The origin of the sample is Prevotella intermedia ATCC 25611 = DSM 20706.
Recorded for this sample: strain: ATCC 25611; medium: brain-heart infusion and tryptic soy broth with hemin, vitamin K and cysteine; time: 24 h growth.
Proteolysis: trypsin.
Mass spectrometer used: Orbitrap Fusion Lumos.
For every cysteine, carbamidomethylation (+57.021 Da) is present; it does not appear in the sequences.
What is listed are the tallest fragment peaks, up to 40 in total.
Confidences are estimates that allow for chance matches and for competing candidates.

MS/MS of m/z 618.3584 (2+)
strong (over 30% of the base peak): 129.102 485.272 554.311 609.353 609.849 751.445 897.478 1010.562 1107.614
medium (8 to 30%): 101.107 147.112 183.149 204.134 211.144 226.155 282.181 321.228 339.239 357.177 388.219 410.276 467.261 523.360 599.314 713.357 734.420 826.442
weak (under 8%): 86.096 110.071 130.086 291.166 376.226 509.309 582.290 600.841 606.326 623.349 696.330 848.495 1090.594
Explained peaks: y1 +K (147.112), y2 +G (204.134), y3 +S (291.166), y4 +P (388.219), y5 +P (485.272), y6 +N (599.314), y7 +N (713.357), y8 +I (826.442), y9 +A (897.478), y10 +L (1010.562), y11 +P (1107.614), y11²⁺ (554.311), b2 +KP (226.155), b3 +L (339.239), b4 +A (410.276), b5 +I (523.360), b7 +NN (751.445), b7²⁺ (376.226), b8 +P (848.495), y1-H2O (129.102), y1-NH3 (130.086), y5-H2O (467.261), y6-NH3 (582.290), y7-NH3 (696.330), y11-NH3 (1090.594), b3-H2O (321.228), b7-NH3 (734.420), a1 (101.107), prec-H2O²⁺ (609.353), prec-NH3²⁺ (609.849), internal PL-CO (183.149), internal PL (211.144), internal PLA (282.181), internal PLAIN (509.309), internal PLAINN (623.349), immonium L/I (86.096)
Plausible peptides:
#1 KPLAINNPPSGK: 0.99
Precursor mass error: -0.9 ppm
Bond coverage: 11 of 11
Residues the ladder does not order: none